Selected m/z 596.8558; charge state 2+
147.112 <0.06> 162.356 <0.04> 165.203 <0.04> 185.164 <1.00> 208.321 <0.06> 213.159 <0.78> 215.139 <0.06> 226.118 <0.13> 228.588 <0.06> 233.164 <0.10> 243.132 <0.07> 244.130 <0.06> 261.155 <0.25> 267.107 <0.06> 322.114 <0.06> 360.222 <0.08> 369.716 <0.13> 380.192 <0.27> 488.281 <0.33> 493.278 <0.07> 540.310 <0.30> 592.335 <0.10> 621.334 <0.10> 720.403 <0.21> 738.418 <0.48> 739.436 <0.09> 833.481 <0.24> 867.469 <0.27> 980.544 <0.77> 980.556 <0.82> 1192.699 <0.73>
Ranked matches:
- LVIEHIQVNK [firm]
Elemental formula: C54H93N15O15; Share of listed intensity explained: 79%; Backbone bonds with an ion: 9 of 9; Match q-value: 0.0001; From protein: Large ribosomal subunit protein uL22 (RPL17, P18621); Location: 112-121; Precursor neutral mass: 1191.697 Da; Termini: one end was not made by the enzyme
Peak annotations:
147.112 <0.06> [y1] 162.356 <0.04> [?] 165.203 <0.04> [?] 185.164 <1.00> [a2] 208.321 <0.06> [?] 213.159 <0.78> [b2] 215.139 <0.06> [internal IE-CO] 226.118 <0.13> [?] 228.588 <0.06> [?] 233.164 <0.10> [?] 243.132 <0.07> [internal IE] 244.130 <0.06> [y2-NH3] 261.155 <0.25> [y2] 267.107 <0.06> [internal EH] 322.114 <0.06> [?] 360.222 <0.08> [y3] 369.716 <0.13> [y6 2+] 380.192 <0.27> [internal IEH] 488.281 <0.33> [y4] 493.278 <0.07> [internal IEHI] 540.310 <0.30> [y9 2+] 592.335 <0.10> [b5] 621.334 <0.10> [?] 720.403 <0.21> [?] 738.418 <0.48> [y6] 739.436 <0.09> [?] 833.481 <0.24> [b7] 867.469 <0.27> [y7] 980.544 <0.77> [?] 980.556 <0.82> [y8] 1192.699 <0.73> [prec]

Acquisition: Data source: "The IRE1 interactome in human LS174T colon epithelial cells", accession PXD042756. Sample: Homo sapiens. Experimental condition: strain: LS174T; material: colon epithelial cell line. Digest: trypsin. The experiment used Q Exactive as its mass spectrometer. Processing: isotope clusters collapsed and converted to charge 1; other peaks left as measured.